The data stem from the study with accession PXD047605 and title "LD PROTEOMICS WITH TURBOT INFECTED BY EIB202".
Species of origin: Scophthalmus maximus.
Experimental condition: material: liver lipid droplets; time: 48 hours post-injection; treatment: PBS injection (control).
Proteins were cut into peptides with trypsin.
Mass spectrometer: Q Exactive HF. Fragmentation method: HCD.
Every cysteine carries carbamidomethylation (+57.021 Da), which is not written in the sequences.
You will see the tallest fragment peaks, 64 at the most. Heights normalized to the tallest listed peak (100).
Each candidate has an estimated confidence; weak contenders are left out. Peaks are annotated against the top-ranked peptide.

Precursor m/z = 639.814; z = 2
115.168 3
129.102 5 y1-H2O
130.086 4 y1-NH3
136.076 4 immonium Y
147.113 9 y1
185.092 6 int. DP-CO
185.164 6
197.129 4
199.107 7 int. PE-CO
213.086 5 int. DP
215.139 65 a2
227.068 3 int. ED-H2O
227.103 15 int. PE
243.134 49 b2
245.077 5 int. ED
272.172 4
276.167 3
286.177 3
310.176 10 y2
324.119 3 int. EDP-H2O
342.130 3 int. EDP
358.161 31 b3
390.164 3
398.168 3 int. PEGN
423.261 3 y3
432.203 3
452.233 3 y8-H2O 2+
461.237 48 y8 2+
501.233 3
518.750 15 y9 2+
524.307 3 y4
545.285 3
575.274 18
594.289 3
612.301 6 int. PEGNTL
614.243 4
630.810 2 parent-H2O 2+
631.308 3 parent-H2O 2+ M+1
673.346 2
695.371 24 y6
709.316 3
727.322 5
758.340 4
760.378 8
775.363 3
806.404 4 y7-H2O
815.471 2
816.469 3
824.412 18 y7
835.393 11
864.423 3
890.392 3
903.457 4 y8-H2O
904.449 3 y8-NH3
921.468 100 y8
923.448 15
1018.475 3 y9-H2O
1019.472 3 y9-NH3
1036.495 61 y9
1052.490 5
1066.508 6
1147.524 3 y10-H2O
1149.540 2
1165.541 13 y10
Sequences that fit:
1. LEDPEGNTLYK: high, 99%
Mods: none | Molecular formula: C56H87N13O21 | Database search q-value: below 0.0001 | Neutral mass: 1277.613 Da | Residues whose order the peaks leave open: G6-N7
Apparently also in the isolation window: GAPEYSQLCPR/2 at m/z 639.30, with y2 = 272.172 | y3 = 432.203 | y4 = 545.285 | y5 = 673.346 | y6 = 760.378 | y9 = 1149.540